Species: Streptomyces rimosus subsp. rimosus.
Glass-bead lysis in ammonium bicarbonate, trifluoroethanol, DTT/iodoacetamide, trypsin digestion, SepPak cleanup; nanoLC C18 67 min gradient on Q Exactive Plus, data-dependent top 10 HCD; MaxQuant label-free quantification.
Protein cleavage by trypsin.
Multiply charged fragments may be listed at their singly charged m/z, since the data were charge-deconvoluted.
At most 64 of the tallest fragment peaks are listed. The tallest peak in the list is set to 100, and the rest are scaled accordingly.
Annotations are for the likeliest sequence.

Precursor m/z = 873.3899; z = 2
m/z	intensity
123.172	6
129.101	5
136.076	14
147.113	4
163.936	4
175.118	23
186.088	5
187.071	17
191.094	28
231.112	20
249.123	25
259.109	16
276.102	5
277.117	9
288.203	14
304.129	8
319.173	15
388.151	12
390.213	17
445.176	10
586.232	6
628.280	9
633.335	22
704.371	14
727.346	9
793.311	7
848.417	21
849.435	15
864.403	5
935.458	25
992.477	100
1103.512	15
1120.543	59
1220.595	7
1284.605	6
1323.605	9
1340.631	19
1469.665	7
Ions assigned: 136.08 immonium Y; 175.12 y1; 186.09 internal QG; 187.07 internal EG; 249.12 a2; 259.11 b2-H2O; 277.12 b2; 319.17 y3; 388.15 b3-H2O; 390.21 y4; 445.18 b4-H2O; 633.34 y7; 704.37 y8; 793.31 b7-H2O; 848.42 y10; 935.46 y11; 992.48 y12; 1103.51 y13-NH3; 1120.54 y13; 1323.61 y15-NH3; 1340.63 y15; 1469.67 y16
Best match: EFEGYQGSGSAGSVASGR (very high)
Elemental formula: C72H108N22O29 | Precursor mass error: -0.0 ppm | Protein: Erythronolide synthase, modules 1 and 2 (eryA3, A0ABY3YTD1) | Position in protein: 5126-5143 | Organism: Streptomyces rimosus | Observed mass: 1744.765 Da